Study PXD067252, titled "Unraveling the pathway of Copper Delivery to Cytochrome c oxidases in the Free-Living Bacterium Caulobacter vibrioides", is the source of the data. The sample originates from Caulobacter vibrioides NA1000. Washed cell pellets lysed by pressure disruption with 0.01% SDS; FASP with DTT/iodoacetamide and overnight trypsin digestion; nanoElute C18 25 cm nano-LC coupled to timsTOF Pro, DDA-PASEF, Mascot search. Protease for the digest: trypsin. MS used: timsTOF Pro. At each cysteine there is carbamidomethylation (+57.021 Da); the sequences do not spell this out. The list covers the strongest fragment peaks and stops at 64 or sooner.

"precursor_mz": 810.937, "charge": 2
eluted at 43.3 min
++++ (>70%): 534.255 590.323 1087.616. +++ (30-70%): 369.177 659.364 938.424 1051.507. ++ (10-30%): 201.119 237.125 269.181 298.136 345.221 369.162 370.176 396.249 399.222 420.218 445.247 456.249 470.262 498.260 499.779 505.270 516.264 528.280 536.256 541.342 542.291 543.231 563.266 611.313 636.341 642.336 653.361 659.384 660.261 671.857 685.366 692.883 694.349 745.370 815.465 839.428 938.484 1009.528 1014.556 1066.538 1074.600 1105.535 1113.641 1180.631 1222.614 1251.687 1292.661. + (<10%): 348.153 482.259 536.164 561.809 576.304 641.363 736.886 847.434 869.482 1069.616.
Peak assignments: 237.125 y2, 348.153 y3-H2O, 369.177 int. PAEA, 470.262 b5-NH3, 534.255 y5, 641.363 b7-H2O, 642.336 b7-NH3, 659.364 b7, 692.883 b14++, 1069.616 b11-H2O, 1087.616 b11
Putative peptide: LKTGSATLMALPAEAF
Confidence in the match: low
Likely also present: DLVAGILEDEGYAVR (2+, m/z 810.42): 345.221 y3, 399.222 b4, 694.349 y6, 938.424 y8, 1051.507 y9